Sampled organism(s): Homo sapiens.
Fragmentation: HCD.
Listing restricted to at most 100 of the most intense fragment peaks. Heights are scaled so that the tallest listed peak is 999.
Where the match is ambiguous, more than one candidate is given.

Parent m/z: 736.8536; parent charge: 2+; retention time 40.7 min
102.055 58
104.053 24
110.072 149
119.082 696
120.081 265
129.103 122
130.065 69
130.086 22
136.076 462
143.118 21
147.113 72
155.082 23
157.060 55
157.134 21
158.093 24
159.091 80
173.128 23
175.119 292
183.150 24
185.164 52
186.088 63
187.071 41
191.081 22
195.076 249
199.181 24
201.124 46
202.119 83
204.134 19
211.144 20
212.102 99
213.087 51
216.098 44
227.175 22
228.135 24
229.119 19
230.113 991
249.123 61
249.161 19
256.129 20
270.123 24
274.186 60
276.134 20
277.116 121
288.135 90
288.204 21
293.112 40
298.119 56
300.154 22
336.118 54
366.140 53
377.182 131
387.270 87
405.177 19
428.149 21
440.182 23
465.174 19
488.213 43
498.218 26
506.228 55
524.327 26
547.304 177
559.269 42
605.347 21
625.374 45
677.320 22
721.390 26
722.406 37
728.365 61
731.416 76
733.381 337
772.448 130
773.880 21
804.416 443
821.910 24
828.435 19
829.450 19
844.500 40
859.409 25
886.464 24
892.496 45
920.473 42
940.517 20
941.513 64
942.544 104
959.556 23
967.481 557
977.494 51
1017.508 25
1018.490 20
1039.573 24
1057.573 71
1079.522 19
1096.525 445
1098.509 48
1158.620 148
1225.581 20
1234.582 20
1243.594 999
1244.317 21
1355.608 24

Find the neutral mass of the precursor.
The calculation (m/z − 1.00728) × 2 returns 1471.693 Da.

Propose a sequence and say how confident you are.
TQFEYAWC[Carbamidomethyl]LVR, 99%

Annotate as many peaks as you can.
1243.594 y9; 230.113 b2; 967.481 y7; 136.076 imm. Y; 1096.525 y8; 804.416 y6; 733.381 y5; 175.119 y1; 120.081 imm. F; 547.304 y4; 377.182 b3; 277.116 internal FE; 212.102 b2-H2O; 387.270 y3; 202.119 a2; 159.091 imm. W; 249.123 internal FE-CO; 274.186 y2; 102.055 imm. E; 506.228 b4; 213.087 b2-NH3; 488.213 b4-H2O; 559.269 internal WC[Carbamidomethyl]LV; 293.112 internal EY; 158.093 y1-NH3; 440.182 internal FEY; 677.320 y10-H2O 2+; 1225.581 y9-H2O; 276.134 internal QF; 405.177 internal QFE
Likely interfering peptide: EWTDGLFTHVLR, 2+, precursor 737.38. Ions: 288.204 y2; 524.327 y4; 625.374 y5; 772.448 y6; 1057.573 y9; 1158.620 y10